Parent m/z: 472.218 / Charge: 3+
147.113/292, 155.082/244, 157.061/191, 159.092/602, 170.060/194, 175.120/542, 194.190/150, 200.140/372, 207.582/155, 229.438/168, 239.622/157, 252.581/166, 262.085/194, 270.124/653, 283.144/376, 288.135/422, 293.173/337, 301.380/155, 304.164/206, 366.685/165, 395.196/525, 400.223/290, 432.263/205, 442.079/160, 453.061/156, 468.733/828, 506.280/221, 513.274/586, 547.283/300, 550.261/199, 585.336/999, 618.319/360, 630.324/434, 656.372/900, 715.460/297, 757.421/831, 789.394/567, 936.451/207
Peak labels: {"175.120": "y1", "304.164": "y2", "432.263": "y3", "547.283": "y4", "618.319": "y5", "366.685": "y6(2+)", "789.394": "y7", "395.196": "y7(2+)", "936.451": "y8", "468.733": "y8(2+)", "550.261": "y9(2+)", "288.135": "a2", "159.092": "imm W"}
Peptide matches: {"EWYFGNADKER": "99%"}
Modifications: none; Formula: C64H87N17O20; Intensity explained: 37%; Cleavages seen: 9 of 10; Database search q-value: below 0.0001; From protein: DnaJ heat shock protein family (Hsp40) member C13 (Dnajc13, D4AFX7); Protein positions: 980-990; Organism: Mus musculus; Residues whose order the peaks leave open: E1-W2

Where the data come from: Sample species: Mus musculus. Protein digestion was performed with trypsin. Instrument: Orbitrap Exploris 480 (fragmentation by HCD).